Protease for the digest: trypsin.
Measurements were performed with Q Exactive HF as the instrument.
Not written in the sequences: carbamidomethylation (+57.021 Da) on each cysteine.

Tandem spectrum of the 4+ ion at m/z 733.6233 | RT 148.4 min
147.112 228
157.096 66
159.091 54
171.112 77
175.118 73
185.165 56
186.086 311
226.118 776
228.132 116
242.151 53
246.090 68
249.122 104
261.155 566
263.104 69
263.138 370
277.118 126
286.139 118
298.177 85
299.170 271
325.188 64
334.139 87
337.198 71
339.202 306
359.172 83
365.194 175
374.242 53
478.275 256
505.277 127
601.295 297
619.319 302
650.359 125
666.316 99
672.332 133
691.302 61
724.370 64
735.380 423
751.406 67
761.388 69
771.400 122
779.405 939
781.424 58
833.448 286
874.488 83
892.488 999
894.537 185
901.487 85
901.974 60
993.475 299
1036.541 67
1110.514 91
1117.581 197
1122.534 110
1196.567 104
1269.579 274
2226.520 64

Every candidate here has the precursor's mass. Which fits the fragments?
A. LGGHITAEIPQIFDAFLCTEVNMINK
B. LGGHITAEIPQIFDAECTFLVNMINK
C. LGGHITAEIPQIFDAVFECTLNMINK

C, sequence LGGHITAEIPQIFDAVFECTLNMINK.

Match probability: 99%
Annotation: 147.112 = y1+, 171.112 = b2+, 226.118 = int PQ, 228.132 = b3+, 246.090 = int NM, 249.122 = int FE-CO, 261.155 = y2+, 277.118 = int FE, 286.139 = int DAV, 334.139 = int FDA, 337.198 = a4+, 339.202 = int IPQ, 359.172 = int LNM, 365.194 = b4+, 374.242 = y3+, 478.275 = b5+, 505.277 = y4+, 601.295 = int PQIFD, 619.319 = y5+, 650.359 = b7+, 672.332 = int PQIFDA, 751.406 = a8+, 761.388 = b8-H2O+, 779.405 = b8+, 833.448 = y7+, 874.488 = b9-H2O+, 892.488 = b9+, 993.475 = y8+, 1117.581 = b11+, 1122.534 = y9+, 1269.579 = y10+